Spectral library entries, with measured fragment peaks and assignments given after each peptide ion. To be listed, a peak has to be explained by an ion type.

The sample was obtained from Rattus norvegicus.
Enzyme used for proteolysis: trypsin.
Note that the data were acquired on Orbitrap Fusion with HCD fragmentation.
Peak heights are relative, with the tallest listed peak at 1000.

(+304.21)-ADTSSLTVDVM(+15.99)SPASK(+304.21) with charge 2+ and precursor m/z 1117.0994
[305.214,277](tag ion) [348.256,118](a1+) [376.251,209](b1+) [451.320,1000](y1+)
[491.278,419](b2+) [538.351,241](y2+) [592.325,86](b3+) [679.357,123](b4+)
[706.442,389](y4+) [738.395,62](a5+) [766.389,158](b5+) [793.472,177](y5+)
[876.508,88](y6-CH4SO+) [879.471,109](b6+) [962.507,80](b7-H2O+) [963.511,80](b7-H2O+ isotope)
[1194.614,113](b9+) [1195.616,165](b9+ isotope)
Assignment confidence: secure

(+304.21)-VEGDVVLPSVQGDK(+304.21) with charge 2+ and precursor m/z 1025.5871
[284.160,45](internal PSV) [305.214,488](tag ion) [376.287,320](a1+) [404.283,446](b1+)
[451.319,746](y1+) [533.326,239](b2+) [566.347,83](y2+) [584.267,76](internal PSVQGD)
[590.347,56](b3+) [623.368,283](y3+) [705.373,1000](b4+) [734.399,98](y4-NH3+)
[751.425,118](y4+) [776.446,113](a5+) [804.443,547](b5+) [850.493,72](y5+)
[875.515,83](a6+) [903.510,635](b6+) [1016.598,193](b7+) [1034.579,540](y7+)
[1147.661,120](y8+) [1246.731,52](y9+)
Assignment confidence: secure

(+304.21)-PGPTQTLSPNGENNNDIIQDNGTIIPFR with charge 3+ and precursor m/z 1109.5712
[120.081,30](imm. F) [158.092,40](y1-NH3+) [172.072,15](internal NG) [175.119,381](y1+)
[183.149,14](internal IP-CO) [184.108,15](internal PN-CO) [211.144,20](internal IP) [212.103,56](internal PN)
[217.133,88](internal PF-CO) [229.093,21](internal NN) [230.077,24](internal ND) [245.129,60](internal PF)
[269.125,27](internal PNG) [302.171,12](internal TLS) [305.160,55](y2-NH3+) [305.214,55](tag ion)
[322.187,22](y2+) [343.161,18](internal NDI) [344.120,13](internal NND) [398.167,34](internal PNGE)
[401.229,56](y3-H2O+) [402.213,125](y3-NH3+) [419.240,1000](y3+) [458.163,14](internal NNND)
[459.288,173](b2+) [512.209,12](internal PNGEN) [515.297,18](y4-NH3+) [532.324,329](y4+)
[629.394,21](a4+) [639.379,20](b4-H2O+) [645.408,44](y5+) [657.388,73](b4+)
[746.455,15](y6+) [757.451,17](a5+) [767.438,35](b5-H2O+) [785.447,119](b5+)
[803.477,41](y7+) [858.500,18](a6+) [868.484,77](b6-H2O+) [886.494,110](b6+)
[917.519,87](y8+) [971.583,33](a7+) [981.567,50](b7-H2O+) [999.578,97](b7+)
[1032.546,49](y9+) [1058.613,16](a8+) [1068.599,49](b8-H2O+) [1086.610,104](b8+)
[1143.582,23](y10-NH3+) [1160.605,62](y10+) [1273.686,48](y11+) [1274.692,66](y11+ isotope)
[1386.766,15](y12+)
Assignment confidence: secure